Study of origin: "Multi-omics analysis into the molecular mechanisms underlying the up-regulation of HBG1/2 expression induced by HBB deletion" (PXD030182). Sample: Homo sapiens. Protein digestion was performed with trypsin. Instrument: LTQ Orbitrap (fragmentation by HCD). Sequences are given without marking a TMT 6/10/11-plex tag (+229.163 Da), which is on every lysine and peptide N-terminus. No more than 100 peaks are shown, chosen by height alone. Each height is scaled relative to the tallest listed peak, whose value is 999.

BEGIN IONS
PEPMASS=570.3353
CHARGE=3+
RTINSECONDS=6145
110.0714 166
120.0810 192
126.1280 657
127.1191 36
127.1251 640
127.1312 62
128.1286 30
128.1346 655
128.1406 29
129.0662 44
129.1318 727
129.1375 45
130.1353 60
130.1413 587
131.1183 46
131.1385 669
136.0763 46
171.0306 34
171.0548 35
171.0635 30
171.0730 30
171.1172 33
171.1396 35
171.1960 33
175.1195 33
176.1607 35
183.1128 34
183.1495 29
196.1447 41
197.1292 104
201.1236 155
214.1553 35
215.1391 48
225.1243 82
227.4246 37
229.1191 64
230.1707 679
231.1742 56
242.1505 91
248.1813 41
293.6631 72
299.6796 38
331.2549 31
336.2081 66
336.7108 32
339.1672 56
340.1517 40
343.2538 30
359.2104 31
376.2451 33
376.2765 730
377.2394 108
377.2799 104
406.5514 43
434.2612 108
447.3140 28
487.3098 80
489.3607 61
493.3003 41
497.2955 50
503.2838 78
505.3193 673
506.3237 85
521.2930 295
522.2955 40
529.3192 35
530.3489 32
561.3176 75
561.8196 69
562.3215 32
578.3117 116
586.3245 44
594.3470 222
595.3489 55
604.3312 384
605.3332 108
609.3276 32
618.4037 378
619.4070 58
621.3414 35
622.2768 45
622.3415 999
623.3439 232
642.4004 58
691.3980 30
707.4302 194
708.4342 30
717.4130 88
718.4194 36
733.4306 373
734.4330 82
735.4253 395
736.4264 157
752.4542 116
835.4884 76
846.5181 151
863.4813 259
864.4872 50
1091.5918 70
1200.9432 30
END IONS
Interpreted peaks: 120.0810 imm(F) | 126.1280 tag reporter | 127.1191 tag reporter | 127.1251 tag reporter | 127.1312 tag reporter | 128.1286 tag reporter | 128.1346 tag reporter | 128.1406 tag reporter | 129.1318 tag reporter | 129.1375 tag reporter | 130.1353 tag reporter | 130.1413 tag reporter | 131.1385 tag reporter | 197.1292 int. TL-H2O | 201.1236 int. LD-CO | 214.1553 int. LQ-CO | 215.1391 int. TL | 229.1191 int. LD | 230.1707 intact tag | 231.1742 intact tag isotope | 242.1505 int. LQ | 376.2765 y(1) | 377.2394 b(1) | 377.2799 y(1) isotope | 434.2612 b(2) | 487.3098 y(2)-H2O | 493.3003 a(3) | 503.2838 b(3)-H2O | 505.3193 y(2) | 506.3237 y(2) isotope | 521.2930 b(3) | 522.2955 b(3) isotope | 594.3470 a(4) | 595.3489 a(4) isotope | 604.3312 b(4)-H2O | 605.3332 b(4)-H2O isotope | 618.4037 y(3) | 619.4070 y(3) isotope | 622.3415 b(4) | 623.3439 b(4) isotope | 707.4302 a(5) | 708.4342 a(5) isotope | 717.4130 b(5)-H2O | 718.4194 b(5)-H2O isotope | 733.4306 y(4) | 734.4330 y(4) isotope | 735.4253 b(5) | 736.4264 b(5) isotope | 835.4884 a(6) | 846.5181 y(5) | 863.4813 b(6) | 864.4872 b(6) isotope | 1091.5918 b(8)
Leading candidate: FGSTLQLDLEK (99%)
Mods: only the fixed ones
Theoretical neutral mass: 1707.9813 Da
Error: +1.6 ppm
Matched intensity: 85%
Species: Homo sapiens
Precursor neutral mass: 1707.984 Da
Residues whose order the peaks leave open: none